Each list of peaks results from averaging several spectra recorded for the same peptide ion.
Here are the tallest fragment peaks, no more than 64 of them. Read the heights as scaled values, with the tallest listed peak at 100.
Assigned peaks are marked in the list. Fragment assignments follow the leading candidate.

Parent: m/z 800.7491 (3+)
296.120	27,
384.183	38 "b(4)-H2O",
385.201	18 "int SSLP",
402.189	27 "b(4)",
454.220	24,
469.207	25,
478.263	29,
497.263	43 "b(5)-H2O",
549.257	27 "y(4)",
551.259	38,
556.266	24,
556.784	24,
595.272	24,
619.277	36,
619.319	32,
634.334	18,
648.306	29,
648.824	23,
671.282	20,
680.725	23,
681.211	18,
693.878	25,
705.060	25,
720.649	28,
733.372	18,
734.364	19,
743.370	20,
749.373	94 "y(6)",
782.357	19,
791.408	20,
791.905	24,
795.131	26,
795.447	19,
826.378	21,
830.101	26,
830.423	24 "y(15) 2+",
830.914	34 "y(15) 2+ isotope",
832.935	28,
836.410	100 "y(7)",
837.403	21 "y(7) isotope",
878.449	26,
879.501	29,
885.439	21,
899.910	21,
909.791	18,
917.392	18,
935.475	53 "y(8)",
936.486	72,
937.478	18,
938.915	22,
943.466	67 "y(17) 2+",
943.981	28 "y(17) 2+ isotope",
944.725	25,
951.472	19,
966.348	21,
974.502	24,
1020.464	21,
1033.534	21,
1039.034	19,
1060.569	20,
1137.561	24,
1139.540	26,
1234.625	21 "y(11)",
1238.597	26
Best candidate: NISSLPEPQSLEAVVSSLIC(cam)EK
P(correct): 0.90
Other possibilities: none
PTMs: carbamidomethylation on C20; Elemental formula: C103H174N26O37S; Share of listed intensity explained: 33%; Bond coverage: 8 of 21

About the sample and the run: Taxonomy: Zea mays. Precursor fragmentation: CID.